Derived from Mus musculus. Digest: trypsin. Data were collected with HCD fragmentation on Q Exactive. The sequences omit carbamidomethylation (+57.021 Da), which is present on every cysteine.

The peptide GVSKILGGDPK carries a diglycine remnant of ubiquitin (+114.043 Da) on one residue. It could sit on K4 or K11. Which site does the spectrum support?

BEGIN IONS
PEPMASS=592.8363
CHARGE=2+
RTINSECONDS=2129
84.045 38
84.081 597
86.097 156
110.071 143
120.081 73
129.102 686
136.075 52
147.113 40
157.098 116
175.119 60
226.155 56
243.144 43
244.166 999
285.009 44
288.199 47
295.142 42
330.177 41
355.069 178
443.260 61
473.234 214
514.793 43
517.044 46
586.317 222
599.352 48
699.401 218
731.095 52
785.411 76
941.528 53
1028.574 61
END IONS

site: K4 | peptide: GVSK[+114.0429]ILGGDPK. K4 accounts for y(2) at 244.166, y(6) at 586.317 and y(7) at 699.401, which K11 cannot do.

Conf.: 99%
Assignments: 84.081 K-NH3 immonium, 86.097 L/I immonium, 129.102 a(2), 147.113 y(1), 157.098 b(2), 226.155 y(2)-H2O, 244.166 y(2), 330.177 int SK[+114.0429], 443.260 int SK[+114.0429]I, 473.234 y(5), 514.793 y(9)(2+), 586.317 y(6), 599.352 b(5), 699.401 y(7), 941.528 y(8), 1028.574 y(9)